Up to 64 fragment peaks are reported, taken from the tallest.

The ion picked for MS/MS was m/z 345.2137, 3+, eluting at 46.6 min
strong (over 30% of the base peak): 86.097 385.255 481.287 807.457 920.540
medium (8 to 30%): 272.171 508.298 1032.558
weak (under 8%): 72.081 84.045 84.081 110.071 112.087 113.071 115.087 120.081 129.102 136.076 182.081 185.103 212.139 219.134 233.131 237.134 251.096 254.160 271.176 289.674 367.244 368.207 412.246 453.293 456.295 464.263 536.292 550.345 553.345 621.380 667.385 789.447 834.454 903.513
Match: IPRNPAPRL
Match confidence: high
Precursor error: +0.0 ppm; Bond coverage: 6 of 8; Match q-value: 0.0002; Source protein: TRAF2 and NCK-interacting protein kinase (TNIK, Q9UKE5); Species: Homo sapiens; Observed mass: 1032.619 Da
Interpreted peaks:
86.10 → immonium L/I
112.09 → immonium R-NH3
254.16 → internal-PR
271.18 → y2-NH3
289.67 → b5²⁺
367.24 → b3
385.26 → y3
412.25 → y7²⁺
453.29 → a4
456.30 → y4
464.26 → b4-NH3
481.29 → b4
536.29 → internal-PRNPA
553.35 → y5
667.39 → y6
903.51 → y8-NH3
920.54 → y8

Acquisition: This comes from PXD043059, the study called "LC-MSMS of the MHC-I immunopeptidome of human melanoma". Sampled organism(s): Homo sapiens. These peptides were analyzed without prior protease digestion. Run on orbitrap.